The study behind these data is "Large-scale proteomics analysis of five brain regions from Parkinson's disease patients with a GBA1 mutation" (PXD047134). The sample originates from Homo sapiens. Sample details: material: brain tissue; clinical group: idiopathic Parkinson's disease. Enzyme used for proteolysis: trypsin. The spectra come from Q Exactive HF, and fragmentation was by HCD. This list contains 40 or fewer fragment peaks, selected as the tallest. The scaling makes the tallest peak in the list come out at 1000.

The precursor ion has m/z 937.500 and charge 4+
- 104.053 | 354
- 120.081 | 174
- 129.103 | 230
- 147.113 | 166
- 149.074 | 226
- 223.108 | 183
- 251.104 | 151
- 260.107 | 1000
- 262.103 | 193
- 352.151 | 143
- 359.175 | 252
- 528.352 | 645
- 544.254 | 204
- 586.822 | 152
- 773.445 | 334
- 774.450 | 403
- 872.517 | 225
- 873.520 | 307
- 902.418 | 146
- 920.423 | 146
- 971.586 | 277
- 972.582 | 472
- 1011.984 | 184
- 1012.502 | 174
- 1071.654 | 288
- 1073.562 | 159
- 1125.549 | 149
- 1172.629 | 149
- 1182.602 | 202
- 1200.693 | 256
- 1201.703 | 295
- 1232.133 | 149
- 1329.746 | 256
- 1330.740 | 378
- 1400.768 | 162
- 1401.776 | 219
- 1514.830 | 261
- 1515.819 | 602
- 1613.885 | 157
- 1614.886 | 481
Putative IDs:
1) SYTPAKPSQLVIVINIYSSEHDNVSFITDPGVKK, probability 60%
2) other, probability 40%
Peaks accounted for: 528.352 [y5], 129.103 [y1-H2O], 1011.984 [y18²⁺], 223.108 [a2], 120.081 [imm(F)], 147.113 [y1], 1073.562 [b10], 586.822 [b11²⁺], 251.104 [b2], 1172.629 [b11], 1125.549 [y20²⁺], 352.151 [b3]